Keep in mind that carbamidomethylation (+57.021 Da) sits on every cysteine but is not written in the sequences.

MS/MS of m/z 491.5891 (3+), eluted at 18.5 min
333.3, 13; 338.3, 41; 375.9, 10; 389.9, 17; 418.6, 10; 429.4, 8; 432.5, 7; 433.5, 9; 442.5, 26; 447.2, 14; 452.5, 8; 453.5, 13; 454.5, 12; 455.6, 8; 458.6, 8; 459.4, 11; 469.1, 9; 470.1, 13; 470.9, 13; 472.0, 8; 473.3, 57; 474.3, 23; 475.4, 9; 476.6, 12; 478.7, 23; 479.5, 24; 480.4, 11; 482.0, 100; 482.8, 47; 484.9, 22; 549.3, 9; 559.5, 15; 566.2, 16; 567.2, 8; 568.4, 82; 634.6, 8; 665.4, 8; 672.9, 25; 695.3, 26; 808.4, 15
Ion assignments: 338.3 = y2; 695.3 = y6; 808.4 = y7; 672.9 = y12++; 429.4 = b4; 566.2 = b5; 665.4 = b6; 333.3 = b6++; 389.9 = b7++; 418.6 = b8++; 568.4 = b11++; 549.3 = y4-H2O or b5-NH3
Possible peptides: {"KAQTHVLGANDYR": "99%"}
Mods: none; Chemical formula: C63H101N21O20; Theoretical neutral mass: 1471.7532 Da; Error: -5.2 ppm; Bond coverage: 7 of 12; Neutral mass: 1471.745 Da; Residues whose order the peaks leave open: A2-T4, A9-D11, Y12-R13

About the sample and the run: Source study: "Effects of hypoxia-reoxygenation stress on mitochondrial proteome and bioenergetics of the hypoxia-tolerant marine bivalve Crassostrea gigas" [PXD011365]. The material is from Magallana gigas. Conditions of this sample: material: gill mitochondria; extract: phosphoprotein-enriched mitochondrial proteins. The digestion used trypsin. Frag. method: CID. Expect fragment mass errors of up to 0.5 m/z.